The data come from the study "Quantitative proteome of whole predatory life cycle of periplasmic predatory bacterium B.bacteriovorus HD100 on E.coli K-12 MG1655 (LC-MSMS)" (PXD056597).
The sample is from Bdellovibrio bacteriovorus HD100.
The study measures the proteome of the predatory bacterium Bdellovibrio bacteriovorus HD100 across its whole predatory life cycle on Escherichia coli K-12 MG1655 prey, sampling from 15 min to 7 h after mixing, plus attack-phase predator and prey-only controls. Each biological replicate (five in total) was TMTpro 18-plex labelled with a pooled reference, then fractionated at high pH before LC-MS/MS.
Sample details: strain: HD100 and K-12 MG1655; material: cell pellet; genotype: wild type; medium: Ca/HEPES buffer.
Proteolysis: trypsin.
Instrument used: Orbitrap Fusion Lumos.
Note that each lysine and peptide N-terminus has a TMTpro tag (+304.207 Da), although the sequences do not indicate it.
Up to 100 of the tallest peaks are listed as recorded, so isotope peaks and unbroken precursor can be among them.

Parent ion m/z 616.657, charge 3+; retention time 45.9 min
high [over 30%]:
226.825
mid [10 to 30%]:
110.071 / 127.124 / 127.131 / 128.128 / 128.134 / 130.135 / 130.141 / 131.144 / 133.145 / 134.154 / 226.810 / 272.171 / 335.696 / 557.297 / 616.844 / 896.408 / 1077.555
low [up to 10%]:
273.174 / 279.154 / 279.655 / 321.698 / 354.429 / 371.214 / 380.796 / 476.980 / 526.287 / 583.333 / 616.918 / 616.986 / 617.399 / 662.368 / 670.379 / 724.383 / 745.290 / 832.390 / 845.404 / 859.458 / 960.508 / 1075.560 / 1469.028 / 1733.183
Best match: HDIAM[+15.9949]TGEVTLQGR, probability 90%
Chemical formula: C71[13C]7H131N21[15N]2O26S
Matched intensity: 43%
Bonds covered: 5 of 13
Protein match: Lon protease 2 (lon2, Q6MGP8)
Residues: 704-717
Observed mass: 1846.949 Da
Peak labels: imm(H) = 110.071, tag reporter = 127.124, tag reporter = 127.131, tag reporter = 128.128, tag reporter = 128.134, tag reporter = 130.135, tag reporter = 130.141, tag reporter = 131.144, tag reporter = 133.145, tag reporter = 134.154, b2++ = 279.154, b3++ = 335.696, b4++ = 371.214, b2 = 557.297, b3 = 670.379, y8 = 859.458, y9 = 960.508